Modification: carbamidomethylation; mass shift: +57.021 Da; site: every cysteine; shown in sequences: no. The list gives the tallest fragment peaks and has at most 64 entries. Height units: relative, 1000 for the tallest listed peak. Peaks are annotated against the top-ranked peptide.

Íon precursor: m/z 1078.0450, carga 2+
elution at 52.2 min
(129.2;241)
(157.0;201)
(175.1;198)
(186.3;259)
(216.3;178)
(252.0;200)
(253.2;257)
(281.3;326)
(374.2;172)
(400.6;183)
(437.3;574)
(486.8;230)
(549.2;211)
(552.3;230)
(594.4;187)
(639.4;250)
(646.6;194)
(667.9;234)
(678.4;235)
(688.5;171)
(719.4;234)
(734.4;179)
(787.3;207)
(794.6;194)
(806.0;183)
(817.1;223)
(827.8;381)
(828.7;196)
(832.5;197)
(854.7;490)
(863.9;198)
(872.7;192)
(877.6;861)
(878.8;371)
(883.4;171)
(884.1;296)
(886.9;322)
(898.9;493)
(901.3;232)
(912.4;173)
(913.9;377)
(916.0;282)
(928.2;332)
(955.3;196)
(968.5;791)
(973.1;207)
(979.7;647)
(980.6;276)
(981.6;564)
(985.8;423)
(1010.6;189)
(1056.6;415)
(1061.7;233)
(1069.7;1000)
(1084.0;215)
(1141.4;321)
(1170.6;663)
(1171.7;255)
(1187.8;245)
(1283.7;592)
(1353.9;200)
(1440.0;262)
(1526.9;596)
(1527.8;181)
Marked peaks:
175.1	y1 +R
594.4	y5
854.7	y7 +PY
968.5	y8 +N
1170.6	y10 +SD
1283.7	y11 +L
1440.0	y13 +GV
1526.9	y14 +S
186.3	b2 +GK
400.6	b4 +IT
872.7	b9
1187.8	b12 +LSD
281.3	b3-H2O
688.5	a7
985.8	b10 or y18(2+)
1171.7	y10 isotope
1527.8	y14 isotope
ID: GKITTQSGVLSDNPYGFNTR
ID confidence: confident, 99%
PTMs: none | Calculated mass: 2154.0705 Da | Explained intensity: 30% | Cleavages seen: 10 of 19 | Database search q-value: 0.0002 | Measured neutral mass: 2154.075 Da

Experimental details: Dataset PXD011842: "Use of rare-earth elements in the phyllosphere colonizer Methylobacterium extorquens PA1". organism=Methylorubrum extorquens PA1. Sample details: strain: PA1; material: bacterial cells. enzyme=trypsin. Instrument used: Orbitrap Fusion. Fragmentation used: HCD. Fragment tolerance: 0.5 m/z.